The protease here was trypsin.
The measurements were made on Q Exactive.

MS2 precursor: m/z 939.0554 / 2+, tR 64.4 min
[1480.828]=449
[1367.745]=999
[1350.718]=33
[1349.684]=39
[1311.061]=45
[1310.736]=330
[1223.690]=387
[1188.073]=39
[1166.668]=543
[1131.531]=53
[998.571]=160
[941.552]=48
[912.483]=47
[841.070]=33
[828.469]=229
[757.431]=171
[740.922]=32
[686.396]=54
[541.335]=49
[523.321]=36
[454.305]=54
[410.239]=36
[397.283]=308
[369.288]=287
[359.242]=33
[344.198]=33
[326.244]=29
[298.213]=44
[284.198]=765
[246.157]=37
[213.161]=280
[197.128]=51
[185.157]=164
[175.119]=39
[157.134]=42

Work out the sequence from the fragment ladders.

The precursor, m/z 939.0554 with charge state 2+, has neutral mass 1876.096 Da.

y ladder, starting at 19.018 for water plus a proton, read from the C-terminus:
y1 175.119: +156.101 = R
y2 246.157: +71.038 = A
y3 359.242: +113.085 = L/I
y 686.396: +327.154 = a gap of unknown composition
y 757.431: +71.035 = A
y 828.469: +71.038 = A
y 941.552: +113.083 = L/I
y 998.571: +57.019 = G
y 1166.668: +168.097 = a gap (could be A + P, in either order)
y 1223.690: +57.022 = G
y 1310.736: +87.046 = S
y 1367.745: +57.009 = G
y 1480.828: +113.083 = L/I
From the final y ion to the full peptide (MH+): 396.28 = a gap of unknown composition

The b ladder begins at 1.007 (a proton) and is read from the N-terminus:
b2 213.161: +212.154 = a gap (could be L/I + V, in either order)
b3 284.198: +71.037 = A
b4 397.283: +113.085 = L/I

Sequence with mass gaps: (212.154 Da)ALLGSG(168.097 Da)GLAA(327.154 Da)LAR. Each L may be isoleucine.

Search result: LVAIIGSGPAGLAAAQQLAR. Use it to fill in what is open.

LV accounts for the 212.154 gap (calc. 212.152).
PA accounts for the 168.097 gap (calc. 168.090).
AQQ accounts for the 327.154 gap (calc. 327.154).
Its calculated mass is 1876.089 Da, and the precursor gives 1876.096.

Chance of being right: 0.99
Fragment assignments: 175.119 -> y1 | 213.161 -> b2 | 246.157 -> y2 | 284.198 -> b3 | 298.213 -> int(AII) | 359.242 -> y3 | 369.288 -> a4 | 397.283 -> b4 | 410.239 -> int(PAGLA) | 686.396 -> y6 | 740.922 -> y16^2 | 757.431 -> y7 | 828.469 -> y8 | 941.552 -> y9 | 998.571 -> y10 | 1166.668 -> y12 | 1223.690 -> y13 | 1310.736 -> y14 | 1350.718 -> y15-NH3 | 1367.745 -> y15 | 1480.828 -> y16